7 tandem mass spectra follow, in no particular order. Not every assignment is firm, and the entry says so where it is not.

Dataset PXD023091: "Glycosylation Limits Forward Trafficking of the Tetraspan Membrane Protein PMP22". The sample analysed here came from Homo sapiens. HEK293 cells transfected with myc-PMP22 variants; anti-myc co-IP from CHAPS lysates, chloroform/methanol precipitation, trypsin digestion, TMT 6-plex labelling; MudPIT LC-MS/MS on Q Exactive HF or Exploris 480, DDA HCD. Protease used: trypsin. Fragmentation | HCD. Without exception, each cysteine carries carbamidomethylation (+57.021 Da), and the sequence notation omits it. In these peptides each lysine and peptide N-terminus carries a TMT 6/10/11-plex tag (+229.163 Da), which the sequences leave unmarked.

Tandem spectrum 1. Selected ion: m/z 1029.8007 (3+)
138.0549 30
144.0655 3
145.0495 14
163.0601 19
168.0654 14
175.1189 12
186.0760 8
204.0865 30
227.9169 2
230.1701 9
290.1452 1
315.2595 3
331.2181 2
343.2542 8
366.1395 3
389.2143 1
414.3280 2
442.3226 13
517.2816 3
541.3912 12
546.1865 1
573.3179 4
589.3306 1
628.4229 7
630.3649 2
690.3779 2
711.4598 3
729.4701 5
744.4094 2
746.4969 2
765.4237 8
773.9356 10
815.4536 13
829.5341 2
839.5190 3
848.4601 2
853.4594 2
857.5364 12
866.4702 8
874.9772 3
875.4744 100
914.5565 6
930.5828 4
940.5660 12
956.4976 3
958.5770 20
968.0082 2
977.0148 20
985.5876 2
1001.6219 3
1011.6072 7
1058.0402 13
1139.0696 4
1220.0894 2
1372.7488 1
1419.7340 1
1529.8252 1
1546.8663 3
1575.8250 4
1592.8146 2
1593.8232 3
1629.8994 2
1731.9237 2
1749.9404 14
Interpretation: TGEIN(HexNAc2Hex7)ITSIVDR, 90%
Matched peaks: {"138.0549": "HexNAc fragment oxonium", "144.0655": "HexNAc fragment oxonium", "168.0654": "HexNAc-2H2O oxonium", "175.1189": "y1", "186.0760": "HexNAc-H2O oxonium", "204.0865": "HexNAc oxonium", "230.1701": "tag ion", "290.1452": "y2", "331.2181": "b1", "366.1395": "HexHexNAc oxonium", "389.2143": "y3", "517.2816": "b3", "589.3306": "y5", "630.3649": "b4", "690.3779": "y6", "744.4094": "b5", "773.9356": "Y0²⁺", "875.4744": "Y1²⁺", "977.0148": "Y2²⁺", "1058.0402": "Y3²⁺", "1139.0696": "Y4²⁺", "1220.0894": "Y5²⁺", "1372.7488": "b11", "1546.8663": "Y0", "1749.9404": "Y1"}

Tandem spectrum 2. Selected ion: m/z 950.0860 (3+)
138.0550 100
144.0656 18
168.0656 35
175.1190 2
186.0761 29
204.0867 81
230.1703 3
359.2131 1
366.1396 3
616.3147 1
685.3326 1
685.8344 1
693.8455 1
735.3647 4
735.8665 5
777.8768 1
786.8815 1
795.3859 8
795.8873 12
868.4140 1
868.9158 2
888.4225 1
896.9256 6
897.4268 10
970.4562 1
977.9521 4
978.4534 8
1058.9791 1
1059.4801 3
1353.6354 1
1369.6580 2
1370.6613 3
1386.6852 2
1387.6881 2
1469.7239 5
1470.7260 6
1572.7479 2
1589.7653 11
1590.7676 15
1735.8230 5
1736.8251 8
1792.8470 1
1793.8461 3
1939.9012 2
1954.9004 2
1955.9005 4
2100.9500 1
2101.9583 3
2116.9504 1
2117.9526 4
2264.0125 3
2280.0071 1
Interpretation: EEQFNSTFR plus an N-glycan near 1461 Da; its composition is open, taking the precursor as the M+1 isotope peak, 90%
Matched peaks: {"138.0550": "HexNAc fragment oxonium", "144.0656": "HexNAc fragment oxonium", "168.0656": "HexNAc-2H2O oxonium", "175.1190": "y1", "186.0761": "HexNAc-H2O oxonium", "204.0867": "HexNAc oxonium", "230.1703": "tag ion", "359.2131": "b1", "366.1396": "HexHexNAc oxonium", "616.3147": "b3", "693.8455": "Y0²⁺", "795.3859": "Y1²⁺", "795.8873": "Y1²⁺ iso1", "896.9256": "Y2²⁺", "897.4268": "Y2²⁺ iso1", "977.9521": "Y3²⁺", "978.4534": "Y3²⁺ iso1", "1058.9791": "Y4²⁺", "1386.6852": "Y0", "1387.6881": "Y0 iso1", "1589.7653": "Y1", "1590.7676": "Y1 iso1", "1792.8470": "Y2", "1793.8461": "Y2 iso1", "1954.9004": "Y3", "1955.9005": "Y3 iso1", "2116.9504": "Y4"}

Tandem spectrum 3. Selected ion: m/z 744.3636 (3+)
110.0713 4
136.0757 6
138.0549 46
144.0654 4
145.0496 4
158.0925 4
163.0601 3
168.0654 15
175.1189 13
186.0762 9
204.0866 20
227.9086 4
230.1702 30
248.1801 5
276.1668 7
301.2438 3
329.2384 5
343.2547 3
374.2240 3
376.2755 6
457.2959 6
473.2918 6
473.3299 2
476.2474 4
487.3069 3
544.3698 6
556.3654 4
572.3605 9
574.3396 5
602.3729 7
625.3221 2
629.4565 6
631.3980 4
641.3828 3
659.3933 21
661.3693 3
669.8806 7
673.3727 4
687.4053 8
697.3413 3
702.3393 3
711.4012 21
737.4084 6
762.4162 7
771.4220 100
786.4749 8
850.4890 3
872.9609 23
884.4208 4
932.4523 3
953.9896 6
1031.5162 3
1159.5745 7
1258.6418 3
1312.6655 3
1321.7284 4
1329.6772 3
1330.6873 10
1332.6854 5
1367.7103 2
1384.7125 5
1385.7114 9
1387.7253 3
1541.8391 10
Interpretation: GSLSYLN(HexNAc2Hex3)VTR, 90%
Matched peaks: {"136.0757": "imm Y", "138.0549": "HexNAc fragment oxonium", "144.0654": "HexNAc fragment oxonium", "158.0925": "y1-NH3", "168.0654": "HexNAc-2H2O oxonium", "175.1189": "y1", "186.0762": "HexNAc-H2O oxonium", "204.0866": "HexNAc oxonium", "230.1702": "tag ion", "276.1668": "y2", "374.2240": "b2", "487.3069": "b3", "574.3396": "b4", "669.8806": "Y0²⁺", "737.4084": "b5", "771.4220": "Y1²⁺", "850.4890": "b6", "872.9609": "Y2²⁺", "953.9896": "Y3²⁺", "1541.8391": "Y1"}

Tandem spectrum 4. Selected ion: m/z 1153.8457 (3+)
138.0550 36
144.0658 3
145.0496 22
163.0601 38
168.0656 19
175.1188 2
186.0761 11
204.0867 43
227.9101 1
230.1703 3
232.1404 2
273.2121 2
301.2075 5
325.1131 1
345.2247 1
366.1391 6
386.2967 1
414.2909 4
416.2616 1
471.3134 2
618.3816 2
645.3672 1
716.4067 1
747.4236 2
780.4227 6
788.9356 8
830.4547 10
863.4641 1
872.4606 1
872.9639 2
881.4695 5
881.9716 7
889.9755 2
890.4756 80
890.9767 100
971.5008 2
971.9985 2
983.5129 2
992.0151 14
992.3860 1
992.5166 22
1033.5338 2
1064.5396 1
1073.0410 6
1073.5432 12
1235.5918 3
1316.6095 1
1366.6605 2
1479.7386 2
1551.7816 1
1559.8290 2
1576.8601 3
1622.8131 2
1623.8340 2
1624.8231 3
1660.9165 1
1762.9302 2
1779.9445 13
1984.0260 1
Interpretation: ALGFENATQALGR with an N-glycan of about 1882 Da, composition not settled, taking the precursor as the M+1 isotope peak, 90%
Matched peaks: {"138.0550": "HexNAc fragment oxonium", "144.0658": "HexNAc fragment oxonium", "168.0656": "HexNAc-2H2O oxonium", "175.1188": "y1", "186.0761": "HexNAc-H2O oxonium", "204.0867": "HexNAc oxonium", "230.1703": "tag ion", "232.1404": "y2", "273.2121": "a1", "301.2075": "b1", "345.2247": "y3", "366.1391": "HexHexNAc oxonium", "386.2967": "a2", "414.2909": "b2", "416.2616": "y4", "471.3134": "b3", "618.3816": "b4", "645.3672": "y6", "716.4067": "y7", "747.4236": "b5", "788.9356": "Y0²⁺", "830.4547": "y8", "890.4756": "Y1²⁺", "890.9767": "Y1²⁺ iso1", "992.0151": "Y2²⁺", "992.5166": "Y2²⁺ iso1", "1073.0410": "Y3²⁺", "1073.5432": "Y3²⁺ iso1", "1576.8601": "Y0", "1779.9445": "Y1"}

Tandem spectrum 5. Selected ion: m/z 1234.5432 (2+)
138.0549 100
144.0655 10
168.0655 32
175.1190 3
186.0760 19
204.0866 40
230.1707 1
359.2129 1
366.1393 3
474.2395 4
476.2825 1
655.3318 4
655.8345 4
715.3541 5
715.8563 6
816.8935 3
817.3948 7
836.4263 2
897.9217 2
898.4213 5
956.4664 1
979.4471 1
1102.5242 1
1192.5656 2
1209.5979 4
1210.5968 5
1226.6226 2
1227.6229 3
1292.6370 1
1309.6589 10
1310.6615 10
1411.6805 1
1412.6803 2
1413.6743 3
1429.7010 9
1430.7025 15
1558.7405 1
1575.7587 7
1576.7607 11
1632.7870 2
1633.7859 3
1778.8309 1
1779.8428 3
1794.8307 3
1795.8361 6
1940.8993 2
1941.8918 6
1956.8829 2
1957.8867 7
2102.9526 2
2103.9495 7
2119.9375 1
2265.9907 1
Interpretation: EDYN(HexNAc3Hex3Fuc1)STLR, 90%
Matched peaks: {"138.0549": "HexNAc fragment oxonium", "144.0655": "HexNAc fragment oxonium", "168.0655": "HexNAc-2H2O oxonium", "175.1190": "y1", "186.0760": "HexNAc-H2O oxonium", "204.0866": "HexNAc oxonium", "230.1707": "tag ion", "359.2129": "b1", "366.1393": "HexHexNAc oxonium", "474.2395": "b2", "476.2825": "y4", "715.3541": "Y1²⁺", "715.8563": "Y1²⁺ iso1", "816.8935": "Y2²⁺", "897.9217": "Y3²⁺", "1226.6226": "Y0", "1227.6229": "Y0 iso1", "1429.7010": "Y1", "1430.7025": "Y1 iso1", "1575.7587": "Y1+Fuc", "1576.7607": "Y1+Fuc iso1", "1632.7870": "Y2", "1633.7859": "Y2 iso1", "1778.8309": "Y2+Fuc", "1794.8307": "Y3", "1956.8829": "Y4"}

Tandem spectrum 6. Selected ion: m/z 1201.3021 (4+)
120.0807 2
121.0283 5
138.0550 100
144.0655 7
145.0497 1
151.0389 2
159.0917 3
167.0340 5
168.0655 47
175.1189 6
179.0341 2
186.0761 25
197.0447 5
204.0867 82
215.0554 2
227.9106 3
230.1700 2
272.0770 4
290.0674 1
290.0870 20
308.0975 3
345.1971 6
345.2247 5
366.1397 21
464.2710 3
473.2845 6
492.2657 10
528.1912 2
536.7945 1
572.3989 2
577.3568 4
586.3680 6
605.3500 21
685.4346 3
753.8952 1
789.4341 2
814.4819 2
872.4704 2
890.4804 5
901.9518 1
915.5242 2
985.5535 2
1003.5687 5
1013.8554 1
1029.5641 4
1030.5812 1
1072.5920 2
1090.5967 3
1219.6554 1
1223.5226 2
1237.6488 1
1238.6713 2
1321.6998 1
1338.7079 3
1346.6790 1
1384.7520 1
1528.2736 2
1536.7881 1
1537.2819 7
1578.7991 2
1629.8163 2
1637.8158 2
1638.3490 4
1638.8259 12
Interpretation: no peptide assigned

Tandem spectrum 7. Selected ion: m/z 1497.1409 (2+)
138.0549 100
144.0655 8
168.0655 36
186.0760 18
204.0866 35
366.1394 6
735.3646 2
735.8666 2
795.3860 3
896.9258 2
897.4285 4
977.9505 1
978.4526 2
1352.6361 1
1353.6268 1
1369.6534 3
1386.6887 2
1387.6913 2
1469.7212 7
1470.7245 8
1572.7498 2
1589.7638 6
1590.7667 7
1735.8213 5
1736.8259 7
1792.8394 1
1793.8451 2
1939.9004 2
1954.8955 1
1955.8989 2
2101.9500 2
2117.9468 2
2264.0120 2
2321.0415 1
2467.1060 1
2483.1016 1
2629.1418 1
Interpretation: unassigned